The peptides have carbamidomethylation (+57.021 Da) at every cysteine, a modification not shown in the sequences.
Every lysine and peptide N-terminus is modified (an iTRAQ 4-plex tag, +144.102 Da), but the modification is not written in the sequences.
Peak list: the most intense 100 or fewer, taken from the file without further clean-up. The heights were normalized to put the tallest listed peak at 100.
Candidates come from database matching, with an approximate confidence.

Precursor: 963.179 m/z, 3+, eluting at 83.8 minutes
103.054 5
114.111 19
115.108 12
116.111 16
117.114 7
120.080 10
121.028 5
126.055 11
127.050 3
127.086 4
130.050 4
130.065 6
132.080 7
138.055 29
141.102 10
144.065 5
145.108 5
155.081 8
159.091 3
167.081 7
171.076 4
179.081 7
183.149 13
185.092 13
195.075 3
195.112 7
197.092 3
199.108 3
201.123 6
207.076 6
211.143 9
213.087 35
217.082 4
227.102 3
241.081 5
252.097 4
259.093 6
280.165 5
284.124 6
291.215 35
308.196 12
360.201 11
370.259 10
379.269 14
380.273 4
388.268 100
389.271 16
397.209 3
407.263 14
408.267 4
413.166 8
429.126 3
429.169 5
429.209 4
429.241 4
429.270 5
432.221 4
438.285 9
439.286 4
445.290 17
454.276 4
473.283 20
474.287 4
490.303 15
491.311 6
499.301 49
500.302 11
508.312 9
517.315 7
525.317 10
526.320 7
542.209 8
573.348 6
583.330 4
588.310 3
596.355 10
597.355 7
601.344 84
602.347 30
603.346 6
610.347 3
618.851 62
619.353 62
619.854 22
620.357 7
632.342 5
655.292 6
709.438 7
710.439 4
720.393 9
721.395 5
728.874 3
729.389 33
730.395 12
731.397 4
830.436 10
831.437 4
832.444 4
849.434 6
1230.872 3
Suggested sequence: GTGLQPGEEELPDIAPPLVTPDEPK
Confidence in the match: 0.90
Cleavages seen: 10 of 24
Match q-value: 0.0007
Organism: Homo sapiens
Residues whose order the peaks leave open: G1-G3, P6-A15, P16-V19
Peak labels: 291.215 (y1) | 388.268 (y2) | 517.315 (y3) | 632.342 (y4) | 729.389 (y5) | 830.436 (y6) | 618.851 (y10++) | 360.201 (b3) | 473.283 (b4) | 601.344 (b5) | 370.259 (y2-H2O) | 499.301 (y3-H2O) | 610.347 (y10-NH3++) | 583.330 (b5-H2O) | 445.290 (a4) | 573.348 (a5) | 127.086 (internal PG-CO) | 155.081 (internal PG) | 183.149 (internal LP-CO) | 185.092 (internal PD-CO) | 195.112 (internal PP) | 199.108 (internal TP) | 201.123 (internal VT) | 211.143 (internal LP) | 213.087 (internal PD) | 227.102 (internal EP) | 241.081 (internal EE-H2O) | 259.093 (internal EE) | 284.124 (internal PGE) | 308.196 (internal PPL) | 397.209 (internal PDIA) | 407.263 (internal PPLV) | 413.166 (internal PGEE) | 508.312 (internal PPLVT) | 542.209 (internal PGEEE) | 655.292 (internal PGEEEL) | 145.108 (whole tag) | 114.111 (reporter) | 115.108 (reporter) | 116.111 (reporter) | 117.114 (reporter) | 389.271 (y2 isotope) | 408.267 (internal PPLV isotope) | 474.287 (b4 isotope) | 500.302 (y3-H2O isotope) | 602.347 (b5 isotope) | 603.346 (b5 2nd isotope) | 619.353 (y10++ isotope) | 619.854 (y10++ 2nd isotope) | 620.357 (y10++ 3rd isotope) | 730.395 (y5 isotope) | 731.397 (y5 2nd isotope) | 831.437 (y6 isotope) | 832.444 (y6 2nd isotope)

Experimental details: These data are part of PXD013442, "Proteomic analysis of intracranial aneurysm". The sample was taken from Homo sapiens. Sample conditions: material: brain vessel tissue; groups in itraq mix: control and three intracranial aneurysm subgroups (pooled). Digestion enzyme: trypsin. Fragmentation was carried out by HCD, with LTQ Orbitrap as the instrument.